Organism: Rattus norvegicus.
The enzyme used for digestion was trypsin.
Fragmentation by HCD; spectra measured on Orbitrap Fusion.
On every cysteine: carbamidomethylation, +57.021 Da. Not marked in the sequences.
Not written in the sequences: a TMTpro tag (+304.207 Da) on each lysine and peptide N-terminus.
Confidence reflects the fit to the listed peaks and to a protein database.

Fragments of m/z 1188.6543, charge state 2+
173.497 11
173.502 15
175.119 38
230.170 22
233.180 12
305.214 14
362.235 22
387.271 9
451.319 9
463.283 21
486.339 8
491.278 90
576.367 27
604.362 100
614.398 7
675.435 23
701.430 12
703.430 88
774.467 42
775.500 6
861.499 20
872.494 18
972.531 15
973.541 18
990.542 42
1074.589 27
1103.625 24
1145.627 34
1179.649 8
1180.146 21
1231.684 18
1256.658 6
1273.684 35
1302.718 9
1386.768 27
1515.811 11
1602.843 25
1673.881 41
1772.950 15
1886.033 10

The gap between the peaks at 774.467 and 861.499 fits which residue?
The gap amounts to 87.032; the matching residue is serine (S) at residue mass 87.032.

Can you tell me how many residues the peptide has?
The peptide is 20 residues long.

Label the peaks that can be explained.
y1 +R 175.119
y3 +LV 387.271
y4 +V 486.339
y5 +Q 614.398
y6 +S 701.430
y8 +GN 872.494
y9 +T 973.541
y10 +T 1074.589
y11 +A 1145.627
y12 +Q 1273.684
y13 +I 1386.768
y14 +E 1515.811
y15 +S 1602.843
y16 +A 1673.881
y17 +V 1772.950
y18 +L 1886.033
b1 +G 362.235
b2 +E 491.278
b3 +L 604.362
b4 +V 703.430
b5 +A 774.467
b6 +S 861.499
b7 +E 990.542
b8 +I 1103.625
b9 +Q 1231.684
b10 +A 1302.718
y12-NH3 1256.658
b7-H2O 972.531
a2 463.283
a3 576.367
a4 675.435
prec-H2O++ 1179.649
prec-NH3++ 1180.146
tag ion 305.214

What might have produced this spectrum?
GELVASEIQATTGNSQVLVR (0.99)